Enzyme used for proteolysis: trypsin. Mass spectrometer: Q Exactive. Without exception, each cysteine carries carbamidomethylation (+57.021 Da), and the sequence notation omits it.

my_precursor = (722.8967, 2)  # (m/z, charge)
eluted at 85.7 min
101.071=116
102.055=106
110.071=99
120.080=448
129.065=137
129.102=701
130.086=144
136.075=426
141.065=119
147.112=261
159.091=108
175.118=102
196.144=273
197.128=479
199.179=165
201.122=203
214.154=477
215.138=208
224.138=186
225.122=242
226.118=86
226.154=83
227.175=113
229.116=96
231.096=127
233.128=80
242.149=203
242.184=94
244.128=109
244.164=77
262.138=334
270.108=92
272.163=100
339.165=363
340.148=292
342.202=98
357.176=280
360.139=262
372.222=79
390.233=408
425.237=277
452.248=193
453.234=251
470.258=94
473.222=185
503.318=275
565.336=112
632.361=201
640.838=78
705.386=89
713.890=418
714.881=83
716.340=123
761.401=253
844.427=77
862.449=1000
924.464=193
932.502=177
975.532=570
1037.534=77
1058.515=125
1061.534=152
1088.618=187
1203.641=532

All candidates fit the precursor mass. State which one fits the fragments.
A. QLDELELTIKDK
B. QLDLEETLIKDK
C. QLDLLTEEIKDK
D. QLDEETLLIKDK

Option C, QLDLLTEEIKDK.

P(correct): 0.99
Assigned peaks:
101.071  a1
102.055  Imm-E
129.102  y1-18
130.086  y1-17
147.112  y1
197.128  int LT-18
199.179  int LL-28
201.122  int LD-28
214.154  a2
215.138  int LT
224.138  b2-18
225.122  b2-17
227.175  int LL
229.116  int LD
231.096  int TE
242.149  b2
242.184  int IK
244.128  y2-18
262.138  y2
339.165  b3-18
340.148  b3-17
342.202  int LDL
357.176  b3
360.139  int TEE
372.222  y3-18
390.233  y3
452.248  b4-18
453.234  b4-17
470.258  b4
473.222  int LTEE
503.318  y4
565.336  b5-18
632.361  y5
640.838  b11-18(2+)
713.890  prec-18(2+)
761.401  y6
862.449  y7
924.464  b8-18
975.532  y8
1088.618  y9
1203.641  y10